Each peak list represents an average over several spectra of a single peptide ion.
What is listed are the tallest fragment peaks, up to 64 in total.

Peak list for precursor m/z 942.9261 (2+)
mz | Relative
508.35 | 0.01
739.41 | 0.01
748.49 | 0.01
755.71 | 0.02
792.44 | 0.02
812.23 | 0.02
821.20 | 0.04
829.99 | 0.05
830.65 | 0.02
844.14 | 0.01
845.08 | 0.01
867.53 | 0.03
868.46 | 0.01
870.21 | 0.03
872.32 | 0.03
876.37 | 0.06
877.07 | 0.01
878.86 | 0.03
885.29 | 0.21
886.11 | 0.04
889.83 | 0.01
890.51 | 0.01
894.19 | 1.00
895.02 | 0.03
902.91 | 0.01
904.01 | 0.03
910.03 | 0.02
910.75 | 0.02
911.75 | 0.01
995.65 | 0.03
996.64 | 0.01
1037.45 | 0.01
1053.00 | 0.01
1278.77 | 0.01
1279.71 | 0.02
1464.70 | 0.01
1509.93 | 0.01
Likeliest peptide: KYEGEFLKS[+79.9663]NTTEMK
Match probability: 70%
Other candidates: KYEGEFLKSNT[+79.9663]TEMK (25%)
Annotated peaks (top candidate):
m/z 508.35: y4+
m/z 792.44: y7-H3PO4+
m/z 821.20: b14-H3PO4++
m/z 829.99: y14-H3PO4++
m/z 867.53: b7+
m/z 868.46: b7+ 13C
m/z 872.32: y7-H2O+
m/z 878.86: y14++
m/z 894.19: precursor-H3PO4++
m/z 995.65: b8+
m/z 996.64: b8+ 13C
m/z 1279.71: b11-H3PO4+
m/z 1509.93: b13-H3PO4+

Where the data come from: Taxonomy: Plasmodium falciparum. Fragmentation method: CID. Fragments were measured at unit resolution, so match them within 0.5 m/z.